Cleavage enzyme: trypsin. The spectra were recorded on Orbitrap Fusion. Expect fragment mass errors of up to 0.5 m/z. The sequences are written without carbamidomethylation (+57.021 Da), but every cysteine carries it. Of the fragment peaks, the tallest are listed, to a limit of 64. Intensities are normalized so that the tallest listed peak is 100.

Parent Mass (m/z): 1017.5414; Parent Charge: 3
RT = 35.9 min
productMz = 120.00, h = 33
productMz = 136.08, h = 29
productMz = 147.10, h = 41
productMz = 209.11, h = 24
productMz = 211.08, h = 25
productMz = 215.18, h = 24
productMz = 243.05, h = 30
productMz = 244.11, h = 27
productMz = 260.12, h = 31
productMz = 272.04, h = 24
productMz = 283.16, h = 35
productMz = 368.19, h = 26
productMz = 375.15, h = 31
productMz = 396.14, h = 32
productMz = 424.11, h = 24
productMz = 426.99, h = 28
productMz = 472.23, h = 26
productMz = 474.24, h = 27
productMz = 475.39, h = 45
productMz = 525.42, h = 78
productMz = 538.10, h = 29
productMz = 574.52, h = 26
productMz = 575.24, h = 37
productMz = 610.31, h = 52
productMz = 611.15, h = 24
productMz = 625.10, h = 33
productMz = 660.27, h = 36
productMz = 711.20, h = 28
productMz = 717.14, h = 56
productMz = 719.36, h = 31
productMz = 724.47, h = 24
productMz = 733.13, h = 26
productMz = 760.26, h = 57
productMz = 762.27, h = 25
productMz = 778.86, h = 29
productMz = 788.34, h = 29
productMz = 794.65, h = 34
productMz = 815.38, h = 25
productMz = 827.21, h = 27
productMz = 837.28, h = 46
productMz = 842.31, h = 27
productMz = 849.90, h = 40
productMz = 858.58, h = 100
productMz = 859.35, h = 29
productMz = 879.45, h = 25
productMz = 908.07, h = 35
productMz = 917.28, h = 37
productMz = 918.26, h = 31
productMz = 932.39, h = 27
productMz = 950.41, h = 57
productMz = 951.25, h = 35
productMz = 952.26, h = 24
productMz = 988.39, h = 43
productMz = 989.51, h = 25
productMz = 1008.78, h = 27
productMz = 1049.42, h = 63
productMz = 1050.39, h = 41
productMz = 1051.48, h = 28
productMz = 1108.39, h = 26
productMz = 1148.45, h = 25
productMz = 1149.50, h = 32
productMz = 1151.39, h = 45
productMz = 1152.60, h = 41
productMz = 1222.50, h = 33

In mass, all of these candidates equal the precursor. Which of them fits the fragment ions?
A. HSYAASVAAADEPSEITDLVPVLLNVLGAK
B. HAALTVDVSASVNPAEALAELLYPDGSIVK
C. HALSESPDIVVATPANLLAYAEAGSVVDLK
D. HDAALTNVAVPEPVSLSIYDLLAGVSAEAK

C
Number of matched b and y ions: 5 for A, 5 for B, 26 for C and 6 for D.

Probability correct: 99%
Peak annotations: 136.08 = imm Y | 147.10 = y1 | 209.11 = b2 | 260.12 = y2 | 375.15 = y3 | 474.24 = y4 | 525.42 = b10++ | 538.10 = b5 | 610.31 = b12++ | 625.10 = b6 | 660.27 = y6 | 717.14 = y7 | 788.34 = y8 | 837.28 = b8 | 858.58 = b17++ | 917.28 = y9 | 932.39 = b9-H2O | 950.41 = b9 or b19++ | 988.39 = y10 | 989.51 = y10 isotope | 1049.42 = b10 | 1050.39 = b10 isotope | 1148.45 = b11 | 1151.39 = y11 | 1222.50 = y12